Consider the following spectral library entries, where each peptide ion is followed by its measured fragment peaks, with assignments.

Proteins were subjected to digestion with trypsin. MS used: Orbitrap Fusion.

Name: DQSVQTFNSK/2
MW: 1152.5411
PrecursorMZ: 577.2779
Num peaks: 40
129.102 33 y1-H2O
133.060 40
148.060 9
157.060 12
173.128 10
173.428 21
185.055 16
202.082 29 internal NS
217.118 12 y2-NH3
226.082 16 b2-H2O
227.066 29 b2-NH3
234.144 12 y2
244.092 78 b2
296.087 13
313.114 43 b3-H2O
314.100 13 b3-NH3
331.125 25 b3
348.188 19 y3
399.187 11
412.182 19 b4-H2O
424.712 10
434.218 12
465.227 14
475.236 10
495.256 16 y4
540.290 13
559.760 9
560.263 9
596.304 46 y5
604.813 17
605.312 22
706.349 14 y6-H2O
707.338 32 y6-NH3
724.362 68 y6
800.413 9
823.429 35 y7
866.422 13
893.446 9
909.459 11
910.461 100 y8
Chance of being right: 99%